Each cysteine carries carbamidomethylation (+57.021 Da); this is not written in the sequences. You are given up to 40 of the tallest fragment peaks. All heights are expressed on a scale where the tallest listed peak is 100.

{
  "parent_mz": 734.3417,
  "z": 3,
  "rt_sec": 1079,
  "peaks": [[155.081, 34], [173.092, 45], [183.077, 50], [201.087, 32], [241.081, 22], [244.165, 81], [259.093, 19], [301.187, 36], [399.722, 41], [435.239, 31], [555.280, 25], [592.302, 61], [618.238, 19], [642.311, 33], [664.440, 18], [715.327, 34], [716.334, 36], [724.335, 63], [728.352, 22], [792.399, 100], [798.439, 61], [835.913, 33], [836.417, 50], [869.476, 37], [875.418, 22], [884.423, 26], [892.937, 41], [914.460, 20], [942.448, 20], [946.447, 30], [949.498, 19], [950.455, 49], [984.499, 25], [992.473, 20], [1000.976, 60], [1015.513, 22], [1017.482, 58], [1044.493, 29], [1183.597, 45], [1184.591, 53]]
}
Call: (ac)-ASTDNSPSSKAEDAPAKEEPK
Confidence in the match: fair, 80%
Neutral mass: 2200.003 Da
Interpreted peaks:
- a2, 173.092
- b2-H2O, 183.077
- b2, 201.087
- internal EE-H2O, 241.081
- y2, 244.165
- internal EE, 259.093
- y7++, 399.722
- y8++, 435.239
- internal PAKEE, 555.280
- b6, 618.238
- prec-H2O+++, 728.352
- y15++, 792.399
- y7, 798.439
- y16++, 835.913
- y16++ M+1, 836.417
- y8, 869.476
- y17-NH3++, 884.423
- y17++, 892.937
- y18++, 950.455
- y9, 984.499
- y19-NH3++, 992.473
- y19++, 1000.976
- y20++, 1044.493
- y11, 1184.591

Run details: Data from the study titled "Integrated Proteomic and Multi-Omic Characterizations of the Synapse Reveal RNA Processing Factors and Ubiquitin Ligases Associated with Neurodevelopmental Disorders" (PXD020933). Species in the dataset: Homo sapiens and Mus musculus. Recorded for this sample: strain: hiPSC-derived induced neurons; material: induced neurons; time: 3 weeks; extract: postsynaptic density fraction. Peptides were produced with trypsin as the protease. Acquired on Q Exactive with HCD.